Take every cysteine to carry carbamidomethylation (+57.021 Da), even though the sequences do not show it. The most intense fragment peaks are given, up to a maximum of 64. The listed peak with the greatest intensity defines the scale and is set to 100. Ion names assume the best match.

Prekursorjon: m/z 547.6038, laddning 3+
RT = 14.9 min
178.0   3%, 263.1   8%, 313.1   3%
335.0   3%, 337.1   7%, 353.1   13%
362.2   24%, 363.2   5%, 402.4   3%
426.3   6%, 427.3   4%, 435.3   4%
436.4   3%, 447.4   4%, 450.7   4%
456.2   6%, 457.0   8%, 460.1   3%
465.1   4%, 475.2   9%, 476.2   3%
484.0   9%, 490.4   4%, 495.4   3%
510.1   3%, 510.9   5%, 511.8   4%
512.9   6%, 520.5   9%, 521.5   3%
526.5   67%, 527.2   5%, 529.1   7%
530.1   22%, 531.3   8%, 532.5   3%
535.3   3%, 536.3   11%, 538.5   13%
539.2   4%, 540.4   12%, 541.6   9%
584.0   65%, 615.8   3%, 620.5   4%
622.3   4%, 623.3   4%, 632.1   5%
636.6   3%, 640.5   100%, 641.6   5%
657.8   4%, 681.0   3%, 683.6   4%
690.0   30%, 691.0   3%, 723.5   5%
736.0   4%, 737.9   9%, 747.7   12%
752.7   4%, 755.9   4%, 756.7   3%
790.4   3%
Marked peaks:
| m/z | ion |
|---|---|
| 622.3 | y5 |
| 723.5 | y6 |
| 484.0 | y8++ |
| 540.4 | y9++ |
| 584.0 | y10++ |
| 640.5 | y11++ |
| 690.0 | y12++ |
| 747.7 | y13++ |
| 263.1 | b2 |
| 362.2 | b3 |
| 475.2 | b4 |
| 790.4 | b7 |
| 538.5 | b10++ |
| 530.1 | b10-H2O++ or b10-NH3++ |
| 363.2 | b3 iso1 |
| 476.2 | b4 iso1 |
Candidates, best first:
- M[Oxidation]DVISIDKTGENFR: 0.99
Calculated monoisotopic mass: 1639.7876 Da
Mass error: +1.2 ppm
Explained intensity: 52%
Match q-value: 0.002
Species: Homo sapiens
Observed mass: 1639.790 Da
Peptide ends: one end was not made by the enzyme
Order not fixed by the main ion series: E11-R14

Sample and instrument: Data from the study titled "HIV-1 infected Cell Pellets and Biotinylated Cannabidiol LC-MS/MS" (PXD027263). Organism: Homo sapiens. Experimental condition: strain: U1 (HIV-1 infected promonocytic cell line); material: cell lysate, PMA-differentiated monocyte-derived macrophages; treatment: biotinylated cannabidiol bait; extract: streptavidin pull-down, low salt wash (TNE50 + 0.1% NP40). Enzyme: trypsin. The instrument in this experiment was Orbitrap Fusion; ions were fragmented by CID. Expect fragment mass errors of up to 0.5 m/z.